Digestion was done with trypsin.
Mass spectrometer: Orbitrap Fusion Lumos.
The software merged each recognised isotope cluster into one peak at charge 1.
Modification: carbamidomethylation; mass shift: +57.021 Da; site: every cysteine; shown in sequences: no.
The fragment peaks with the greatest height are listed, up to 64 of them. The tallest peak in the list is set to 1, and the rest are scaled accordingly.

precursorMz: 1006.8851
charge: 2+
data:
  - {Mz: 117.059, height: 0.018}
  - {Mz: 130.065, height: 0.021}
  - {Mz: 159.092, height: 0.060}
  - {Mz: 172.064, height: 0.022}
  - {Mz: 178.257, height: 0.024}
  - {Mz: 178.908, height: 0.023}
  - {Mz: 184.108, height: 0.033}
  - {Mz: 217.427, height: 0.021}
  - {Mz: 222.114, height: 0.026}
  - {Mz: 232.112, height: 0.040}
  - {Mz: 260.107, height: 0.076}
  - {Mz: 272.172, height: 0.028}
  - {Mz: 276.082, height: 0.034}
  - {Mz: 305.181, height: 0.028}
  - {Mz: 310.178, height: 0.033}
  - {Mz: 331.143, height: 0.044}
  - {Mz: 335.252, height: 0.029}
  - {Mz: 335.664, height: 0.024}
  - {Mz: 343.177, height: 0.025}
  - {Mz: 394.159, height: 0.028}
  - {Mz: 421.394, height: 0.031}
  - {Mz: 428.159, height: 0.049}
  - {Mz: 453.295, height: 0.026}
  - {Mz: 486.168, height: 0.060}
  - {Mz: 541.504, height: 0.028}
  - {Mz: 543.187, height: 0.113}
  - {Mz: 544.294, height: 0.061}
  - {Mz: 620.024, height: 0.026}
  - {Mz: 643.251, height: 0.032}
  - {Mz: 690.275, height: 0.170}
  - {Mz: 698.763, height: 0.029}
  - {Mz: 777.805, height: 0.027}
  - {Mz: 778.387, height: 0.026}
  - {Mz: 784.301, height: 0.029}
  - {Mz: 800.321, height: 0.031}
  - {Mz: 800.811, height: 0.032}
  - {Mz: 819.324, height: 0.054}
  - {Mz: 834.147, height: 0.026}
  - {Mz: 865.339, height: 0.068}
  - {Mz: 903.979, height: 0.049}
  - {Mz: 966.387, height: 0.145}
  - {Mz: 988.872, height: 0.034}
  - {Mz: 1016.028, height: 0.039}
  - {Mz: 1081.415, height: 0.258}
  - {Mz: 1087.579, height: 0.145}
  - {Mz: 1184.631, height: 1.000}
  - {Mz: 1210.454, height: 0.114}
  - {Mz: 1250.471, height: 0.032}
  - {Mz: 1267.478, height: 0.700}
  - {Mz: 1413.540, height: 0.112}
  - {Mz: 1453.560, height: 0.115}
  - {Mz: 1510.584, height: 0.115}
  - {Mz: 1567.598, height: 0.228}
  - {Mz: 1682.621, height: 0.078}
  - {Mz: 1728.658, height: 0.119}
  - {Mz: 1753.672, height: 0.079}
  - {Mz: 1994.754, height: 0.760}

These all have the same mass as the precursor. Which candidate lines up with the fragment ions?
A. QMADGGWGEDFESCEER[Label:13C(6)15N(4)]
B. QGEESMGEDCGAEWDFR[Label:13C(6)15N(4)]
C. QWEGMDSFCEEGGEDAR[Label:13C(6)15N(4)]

QMADGGWGEDFESCEER[Label:13C(6)15N(4)], option A.

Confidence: very strong, 99%
Peak annotations:
690.275: y5
819.324: y6
966.387: y7
1081.415: y8
1210.454: y9
1267.478: y10
1453.560: y11
1510.584: y12
1567.598: y13
784.301: y13^2
1682.621: y14
1753.672: y15
260.107: b2
331.143: b3
428.159: b4-H2O
486.168: b5-NH3
543.187: b6-NH3
232.112: a2
159.092: imm W